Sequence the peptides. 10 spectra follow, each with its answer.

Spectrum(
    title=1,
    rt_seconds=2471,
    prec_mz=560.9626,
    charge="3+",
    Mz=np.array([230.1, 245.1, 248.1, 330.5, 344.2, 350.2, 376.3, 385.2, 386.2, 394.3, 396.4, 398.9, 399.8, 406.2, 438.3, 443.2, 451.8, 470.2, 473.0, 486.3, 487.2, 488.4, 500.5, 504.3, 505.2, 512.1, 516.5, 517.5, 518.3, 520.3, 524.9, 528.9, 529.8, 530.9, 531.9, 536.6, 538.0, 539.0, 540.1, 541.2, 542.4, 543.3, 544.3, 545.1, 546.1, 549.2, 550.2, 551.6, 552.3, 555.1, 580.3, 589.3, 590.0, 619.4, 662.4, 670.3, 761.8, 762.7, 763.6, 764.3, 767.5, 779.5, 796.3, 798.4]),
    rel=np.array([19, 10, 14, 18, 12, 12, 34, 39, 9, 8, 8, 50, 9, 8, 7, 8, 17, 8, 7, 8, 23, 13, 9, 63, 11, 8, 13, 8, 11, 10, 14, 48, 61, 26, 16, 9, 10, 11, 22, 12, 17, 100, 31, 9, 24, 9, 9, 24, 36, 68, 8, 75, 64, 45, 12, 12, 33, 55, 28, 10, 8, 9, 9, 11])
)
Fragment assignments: 376.3 (y1+ +K(tmt)); 504.3 (y2+ +Q); 619.4 (y3+ +D); 779.5 (y4+ +C(cam)); 487.2 (b2+ +(tmt)-RT); 344.2 (b4++ +AE); 451.8 (b6++ +QS); 589.3 (b8++ +C(cam)D); 486.3 (y2-H2O+); 470.2 (b2-NH3+); 670.3 (b4-NH3+); 555.1 (precursor-H2O+++); 505.2 (y2+ M+1)
Sequence: (tmt)-RTAEQSC(cam)DQK(tmt)
Reliability: 0.99
Next best: nothing close
Molecular formula: C62[13C]8H119N19[15N]2O24S
Theoretical neutral mass: 1679.8667 Da

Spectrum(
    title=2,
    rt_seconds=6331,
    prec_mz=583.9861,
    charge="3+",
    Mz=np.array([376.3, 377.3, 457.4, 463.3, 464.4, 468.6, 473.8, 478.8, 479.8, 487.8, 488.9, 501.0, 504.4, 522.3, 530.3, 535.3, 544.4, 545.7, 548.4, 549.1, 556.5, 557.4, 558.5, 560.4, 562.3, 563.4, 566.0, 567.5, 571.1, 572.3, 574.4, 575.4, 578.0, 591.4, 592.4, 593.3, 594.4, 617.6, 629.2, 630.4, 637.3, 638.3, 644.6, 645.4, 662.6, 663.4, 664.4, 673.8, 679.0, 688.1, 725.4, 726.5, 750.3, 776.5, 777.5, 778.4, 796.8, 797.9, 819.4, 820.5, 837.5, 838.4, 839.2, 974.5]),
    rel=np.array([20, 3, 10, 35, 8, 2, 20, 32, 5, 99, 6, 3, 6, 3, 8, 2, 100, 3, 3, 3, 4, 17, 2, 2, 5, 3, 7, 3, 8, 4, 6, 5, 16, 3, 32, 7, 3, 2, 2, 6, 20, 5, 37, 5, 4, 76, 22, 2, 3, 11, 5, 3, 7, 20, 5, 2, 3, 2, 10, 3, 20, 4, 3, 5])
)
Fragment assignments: 376.3 (y1+ +K(tmt)); 463.3 (y2+ +S); 592.4 (y3+ +E); 663.4 (y4+ +A); 776.5 (y5+ +L); 457.4 (y6++ +H); 557.4 (y8++ +LS); 522.3 (b2+ +(tmt)-YE); 637.3 (b3+ +D); 750.3 (b4+ +L); 837.5 (b5+ +S); 974.5 (b6+ +H); 487.8 (b6++); 544.4 (b7++ +L); 644.6 (b9++ +AE); 688.1 (b10++ +S); 574.4 (y3-H2O+); 819.4 (b5-H2O+); 478.8 (b6-H2O++); 578.0 (precursor-H2O+++); 377.3 (y1+ M+1); 464.4 (y2+ M+1); 593.3 (y3+ M+1); 638.3 (b3+ M+1); 664.4 (y4+ M+1); 777.5 (y5+ M+1); 820.5 (b5-H2O+ M+1); 838.4 (b5+ M+1)
Sequence: (tmt)-YEDLSHLAESK(tmt)
Reliability: 0.99
Next best: nothing close
Molecular formula: C72[13C]8H126N16[15N]2O25
Theoretical neutral mass: 1748.9351 Da

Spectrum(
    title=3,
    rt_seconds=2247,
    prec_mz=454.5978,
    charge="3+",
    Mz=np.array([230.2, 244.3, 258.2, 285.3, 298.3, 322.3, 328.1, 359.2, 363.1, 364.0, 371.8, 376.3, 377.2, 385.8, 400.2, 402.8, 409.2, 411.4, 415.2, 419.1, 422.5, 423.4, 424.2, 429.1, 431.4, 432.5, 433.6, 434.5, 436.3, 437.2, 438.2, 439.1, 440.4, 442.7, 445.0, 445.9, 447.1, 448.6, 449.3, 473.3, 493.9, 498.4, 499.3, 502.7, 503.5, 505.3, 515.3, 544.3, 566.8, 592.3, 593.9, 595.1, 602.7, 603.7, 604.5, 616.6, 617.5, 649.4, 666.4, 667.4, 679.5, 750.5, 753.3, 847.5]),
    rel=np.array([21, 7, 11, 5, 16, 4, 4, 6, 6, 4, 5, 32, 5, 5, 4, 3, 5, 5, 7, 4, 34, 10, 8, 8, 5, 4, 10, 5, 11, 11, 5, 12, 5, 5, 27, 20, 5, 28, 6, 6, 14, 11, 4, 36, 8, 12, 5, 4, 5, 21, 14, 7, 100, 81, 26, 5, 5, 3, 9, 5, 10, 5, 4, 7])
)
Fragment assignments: 376.3 (y1+ +K(tmt)); 505.3 (y2+ +E); 592.3 (y3+ +S); 679.5 (y4+ +S); 750.5 (y5+ +A); 847.5 (y6+ +P); 502.7 (y7++ +R); 515.3 (b2+ +(tmt)-ER); 258.2 (b2++); 385.8 (b5++ +PAS); 429.1 (b6++ +S); 493.9 (b7++ +E); 498.4 (b2-NH3+); 448.6 (precursor-H2O+++); 377.2 (y1+ M+1); 499.3 (b2-NH3+ M+1)
Sequence: (tmt)-ERPASSEK(tmt)
Reliability: 0.99
Next best: nothing close
Molecular formula: C52[13C]8H102N14[15N]2O19
Theoretical neutral mass: 1360.7716 Da

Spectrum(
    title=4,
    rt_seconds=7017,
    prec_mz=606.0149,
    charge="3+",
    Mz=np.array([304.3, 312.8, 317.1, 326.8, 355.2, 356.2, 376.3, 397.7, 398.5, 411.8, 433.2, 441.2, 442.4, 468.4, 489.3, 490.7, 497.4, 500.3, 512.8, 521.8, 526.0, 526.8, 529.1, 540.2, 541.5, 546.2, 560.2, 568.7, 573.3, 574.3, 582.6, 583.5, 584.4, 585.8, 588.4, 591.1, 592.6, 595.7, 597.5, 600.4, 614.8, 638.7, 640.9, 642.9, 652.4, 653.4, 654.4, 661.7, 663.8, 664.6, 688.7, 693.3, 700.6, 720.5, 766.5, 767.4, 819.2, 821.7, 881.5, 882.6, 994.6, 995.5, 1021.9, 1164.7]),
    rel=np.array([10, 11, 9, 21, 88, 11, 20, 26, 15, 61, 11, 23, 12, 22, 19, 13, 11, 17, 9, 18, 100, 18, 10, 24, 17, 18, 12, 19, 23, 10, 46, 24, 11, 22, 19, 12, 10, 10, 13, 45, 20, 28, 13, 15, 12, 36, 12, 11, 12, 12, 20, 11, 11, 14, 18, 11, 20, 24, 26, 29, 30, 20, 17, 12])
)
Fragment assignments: 304.3 (y2+ +ER); 441.2 (y3+ +H); 540.2 (y4+ +V); 653.4 (y5+ +L); 766.5 (y6+ +I); 881.5 (y7+ +D); 994.6 (y8+ +L); 1164.7 (y10+ +GI); 652.4 (b4+); 355.2 (b5++ +G); 411.8 (b6++ +I); 468.4 (b7++ +L); 526.0 (b8++ +D); 688.7 (b11++ +ILV); 821.7 (b13++ +HE); 582.6 (b9++ or y10++); 600.4 (precursor-H2O+++); 654.4 (y5+ M+1); 767.4 (y6+ M+1); 995.5 (y8+ M+1)
Sequence: (tmt)-TSPHGILDILVHER
Reliability: 0.99
Next best: nothing close
Molecular formula: C78[13C]4H135N22[15N]O23
Theoretical neutral mass: 1815.0206 Da

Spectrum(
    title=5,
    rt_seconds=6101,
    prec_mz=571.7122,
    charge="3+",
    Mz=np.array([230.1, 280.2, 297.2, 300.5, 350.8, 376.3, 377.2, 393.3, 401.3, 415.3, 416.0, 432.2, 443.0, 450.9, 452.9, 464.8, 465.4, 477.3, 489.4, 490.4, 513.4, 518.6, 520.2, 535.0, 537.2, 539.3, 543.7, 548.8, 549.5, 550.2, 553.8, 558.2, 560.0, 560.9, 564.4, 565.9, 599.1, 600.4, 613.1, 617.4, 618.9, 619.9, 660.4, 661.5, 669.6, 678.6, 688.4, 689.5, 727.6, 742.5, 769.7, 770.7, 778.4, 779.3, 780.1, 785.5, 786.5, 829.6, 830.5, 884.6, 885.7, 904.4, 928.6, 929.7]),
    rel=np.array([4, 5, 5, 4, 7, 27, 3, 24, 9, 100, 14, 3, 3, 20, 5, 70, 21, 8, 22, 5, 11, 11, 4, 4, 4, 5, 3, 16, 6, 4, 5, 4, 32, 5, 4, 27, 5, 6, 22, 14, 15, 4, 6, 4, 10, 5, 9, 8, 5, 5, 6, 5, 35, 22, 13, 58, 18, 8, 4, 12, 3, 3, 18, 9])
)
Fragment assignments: 376.3 (y1+ +K(tmt)); 489.4 (y2+ +L); 617.4 (y3+ +Q); 688.4 (y4+ +A); 785.5 (y5+ +P); 393.3 (y5++); 884.6 (y6+ +V); 443.0 (y6++); 350.8 (b2++ +(tmt)-K(tmt)I); 829.6 (b3+ +E); 415.3 (b3++); 928.6 (b4+ +V); 464.8 (b4++); 513.4 (b5++ +P); 548.8 (b6++ +A); 613.1 (b7++ +Q); 669.6 (b8++ +L); 600.4 (y3-NH3+); 565.9 (precursor-H2O+++); 377.2 (y1+ M+1); 490.4 (y2+ M+1); 786.5 (y5+ M+1); 830.5 (b3+ M+1); 885.7 (y6+ M+1); 929.7 (b4+ M+1)
Sequence: (tmt)-K(tmt)IEVPAQLK(tmt)
Reliability: 0.99
Next best: nothing close
Molecular formula: C71[13C]12H144N15[15N]3O19
Theoretical neutral mass: 1712.1169 Da

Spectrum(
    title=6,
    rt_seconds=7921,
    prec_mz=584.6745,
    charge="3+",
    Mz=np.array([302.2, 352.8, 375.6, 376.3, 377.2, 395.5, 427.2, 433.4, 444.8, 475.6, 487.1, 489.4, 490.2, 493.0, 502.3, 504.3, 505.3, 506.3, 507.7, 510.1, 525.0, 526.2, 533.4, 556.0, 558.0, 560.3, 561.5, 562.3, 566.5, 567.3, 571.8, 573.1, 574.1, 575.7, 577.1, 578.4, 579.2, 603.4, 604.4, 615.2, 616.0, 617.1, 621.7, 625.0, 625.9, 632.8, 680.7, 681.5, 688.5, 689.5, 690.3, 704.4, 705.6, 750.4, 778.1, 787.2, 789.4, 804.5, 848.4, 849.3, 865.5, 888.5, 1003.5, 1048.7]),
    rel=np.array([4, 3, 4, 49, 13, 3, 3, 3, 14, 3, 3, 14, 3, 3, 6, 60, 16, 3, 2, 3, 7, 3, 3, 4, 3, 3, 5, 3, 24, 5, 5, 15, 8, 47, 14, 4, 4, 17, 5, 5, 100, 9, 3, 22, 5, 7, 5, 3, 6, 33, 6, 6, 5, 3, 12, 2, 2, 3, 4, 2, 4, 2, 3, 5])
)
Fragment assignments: 376.3 (y1+ +K(tmt)); 504.3 (y2+ +Q); 603.4 (y3+ +V); 704.4 (y4+ +T); 616.0 (y8++); 575.7 (b7++); 625.0 (b8++ +V); 566.5 (b7-H2O++); 377.2 (y1+ M+1); 505.3 (y2+ M+1); 604.4 (y3+ M+1)
Sequence: (tmt)-YEQWIVTVQK(tmt)
Reliability: 0.99
Next best: nothing close
Molecular formula: C77[13C]8H132N16[15N]2O21
Theoretical neutral mass: 1751.0024 Da

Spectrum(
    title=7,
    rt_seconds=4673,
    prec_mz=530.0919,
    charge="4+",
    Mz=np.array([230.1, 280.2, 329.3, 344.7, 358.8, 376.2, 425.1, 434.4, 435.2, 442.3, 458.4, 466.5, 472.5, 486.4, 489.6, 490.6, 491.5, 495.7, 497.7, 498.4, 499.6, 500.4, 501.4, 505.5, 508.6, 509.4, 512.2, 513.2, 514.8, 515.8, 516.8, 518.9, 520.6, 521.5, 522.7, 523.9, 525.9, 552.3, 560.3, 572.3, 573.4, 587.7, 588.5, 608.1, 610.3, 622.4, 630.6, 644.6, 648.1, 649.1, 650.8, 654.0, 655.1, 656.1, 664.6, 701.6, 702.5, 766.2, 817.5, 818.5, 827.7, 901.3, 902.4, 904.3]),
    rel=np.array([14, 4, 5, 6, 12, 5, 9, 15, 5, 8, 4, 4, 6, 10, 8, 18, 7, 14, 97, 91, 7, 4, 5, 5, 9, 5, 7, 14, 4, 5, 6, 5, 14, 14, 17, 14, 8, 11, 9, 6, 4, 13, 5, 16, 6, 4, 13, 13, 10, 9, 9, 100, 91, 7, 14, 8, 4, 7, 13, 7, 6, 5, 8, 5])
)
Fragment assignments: 520.6 (y3+ +GSK(tmt)); 644.6 (y8++); 701.6 (y9++ +N); 766.2 (y10++ +E); 587.7 (b1+ +(tmt)-K(tmt)); 525.9 (precursor-H2O++++)
Sequence: (tmt)-K(tmt)ENIK(tmt)PSLGSK(tmt)
Reliability: 0.90
Next best: nothing close
Molecular formula: C84[13C]16H173N19[15N]4O25
Theoretical neutral mass: 2116.3391 Da

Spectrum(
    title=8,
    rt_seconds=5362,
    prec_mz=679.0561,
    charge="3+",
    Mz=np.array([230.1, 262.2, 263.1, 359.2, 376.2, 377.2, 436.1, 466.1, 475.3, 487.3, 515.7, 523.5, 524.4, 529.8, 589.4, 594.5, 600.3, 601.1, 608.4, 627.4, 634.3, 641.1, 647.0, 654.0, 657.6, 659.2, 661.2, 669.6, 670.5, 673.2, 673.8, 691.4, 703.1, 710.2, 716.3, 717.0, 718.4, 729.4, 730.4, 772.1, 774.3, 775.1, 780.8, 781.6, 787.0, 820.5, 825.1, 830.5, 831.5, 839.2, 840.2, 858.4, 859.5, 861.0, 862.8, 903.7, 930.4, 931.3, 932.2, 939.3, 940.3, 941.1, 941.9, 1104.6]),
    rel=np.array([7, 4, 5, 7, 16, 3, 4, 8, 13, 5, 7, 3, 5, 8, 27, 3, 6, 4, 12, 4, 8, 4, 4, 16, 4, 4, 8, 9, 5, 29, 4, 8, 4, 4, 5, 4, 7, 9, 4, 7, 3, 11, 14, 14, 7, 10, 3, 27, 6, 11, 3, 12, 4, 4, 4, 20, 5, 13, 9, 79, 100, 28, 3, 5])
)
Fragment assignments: 376.2 (y1+ +K(tmt)); 475.3 (y2+ +V); 691.4 (y4+ +SE); 820.5 (y5+ +E); 589.4 (y6++ +K(tmt)); 654.0 (y7++ +E); 718.4 (y8++ +E); 775.1 (y9++ +L); 839.2 (y10++ +Q); 487.3 (b2+ +(tmt)-EQ); 600.3 (b3+ +L); 729.4 (b4+ +E); 858.4 (b5+ +E); 608.4 (b6++ +K(tmt)); 780.8 (b9++ +ESE); 830.5 (b10++ +V); 377.2 (y1+ M+1); 730.4 (b4+ M+1); 859.5 (b5+ M+1)
Sequence: (tmt)-EQLEEK(tmt)ESEVK(tmt)
Reliability: 0.99
Next best: nothing close
Molecular formula: C80[13C]12H154N17[15N]3O30
Theoretical neutral mass: 2034.1453 Da

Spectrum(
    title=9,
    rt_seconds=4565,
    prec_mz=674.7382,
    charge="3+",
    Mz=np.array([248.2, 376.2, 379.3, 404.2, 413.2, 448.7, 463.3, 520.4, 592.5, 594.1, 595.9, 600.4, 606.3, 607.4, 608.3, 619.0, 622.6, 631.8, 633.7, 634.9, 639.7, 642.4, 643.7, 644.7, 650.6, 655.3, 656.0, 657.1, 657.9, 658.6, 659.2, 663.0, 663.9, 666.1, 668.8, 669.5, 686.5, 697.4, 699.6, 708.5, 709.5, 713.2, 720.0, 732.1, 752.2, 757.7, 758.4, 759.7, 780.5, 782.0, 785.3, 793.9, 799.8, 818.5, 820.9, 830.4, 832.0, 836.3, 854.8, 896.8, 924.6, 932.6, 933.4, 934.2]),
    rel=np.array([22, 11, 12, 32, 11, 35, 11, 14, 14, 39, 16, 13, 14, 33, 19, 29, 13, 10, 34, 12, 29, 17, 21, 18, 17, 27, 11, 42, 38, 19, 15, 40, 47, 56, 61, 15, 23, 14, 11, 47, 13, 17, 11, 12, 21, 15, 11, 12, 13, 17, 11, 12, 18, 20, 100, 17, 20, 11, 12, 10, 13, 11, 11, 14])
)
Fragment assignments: 376.2 (y1+ +K(tmt)); 463.3 (y2+ +S); 520.4 (y3+ +G); 607.4 (y4+ +S); 633.7 (y10++); 686.5 (b2+ +(tmt)-K(tmt)V); 757.7 (b3+ +A); 379.3 (b3++); 594.1 (b7++); 752.2 (b10++ +QTS); 780.5 (b11++ +G); 708.5 (y5+ or b9++)
Sequence: (tmt)-K(tmt)VAPGFQQTSGSK(tmt)
Reliability: 0.99
Next best: nothing close
Molecular formula: C82[13C]12H155N20[15N]3O25
Theoretical neutral mass: 2021.1878 Da

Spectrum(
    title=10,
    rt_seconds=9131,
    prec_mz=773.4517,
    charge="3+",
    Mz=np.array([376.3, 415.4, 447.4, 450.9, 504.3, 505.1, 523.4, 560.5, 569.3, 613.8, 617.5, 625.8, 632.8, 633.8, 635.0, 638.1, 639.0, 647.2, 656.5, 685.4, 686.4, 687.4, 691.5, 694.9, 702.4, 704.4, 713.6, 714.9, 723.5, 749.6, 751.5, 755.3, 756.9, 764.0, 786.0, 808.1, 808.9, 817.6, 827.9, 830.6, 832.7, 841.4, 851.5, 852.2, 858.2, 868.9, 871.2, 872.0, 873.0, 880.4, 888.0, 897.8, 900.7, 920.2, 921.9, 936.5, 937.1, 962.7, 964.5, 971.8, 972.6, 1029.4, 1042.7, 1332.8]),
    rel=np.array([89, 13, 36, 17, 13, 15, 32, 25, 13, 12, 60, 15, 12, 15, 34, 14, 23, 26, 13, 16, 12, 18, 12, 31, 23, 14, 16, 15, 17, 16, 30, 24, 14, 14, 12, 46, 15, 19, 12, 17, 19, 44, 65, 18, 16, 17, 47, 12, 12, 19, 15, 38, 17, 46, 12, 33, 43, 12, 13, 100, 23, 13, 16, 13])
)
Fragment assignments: 376.3 (y1+ +K(tmt)); 447.4 (y2+ +A); 560.5 (y3+ +L); 617.5 (y4+ +G); 704.4 (y5+ +S); 817.6 (y6+ +L); 714.9 (y12++); 858.2 (y15++ +SIS); 691.5 (b4+); 694.9 (b11++); 751.5 (b12++ +L); 808.1 (b13++ +L); 851.5 (b14++ +S); 936.5 (b16++ +GL); 1042.7 (y8-NH3+); 871.2 (b15-H2O++)
Sequence: (tmt)-QDMSISLAALELLSGLAK(tmt)
Reliability: 0.99
Next best: nothing close
Molecular formula: C97[13C]8H182N22[15N]2O31S
Theoretical neutral mass: 2317.3333 Da

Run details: The biological source of the sample is Homo sapiens. Proteins were cut into peptides with trypsin. Measured on Orbitrap Fusion (CID). Fragments were measured at unit resolution, so match them within 0.5 m/z.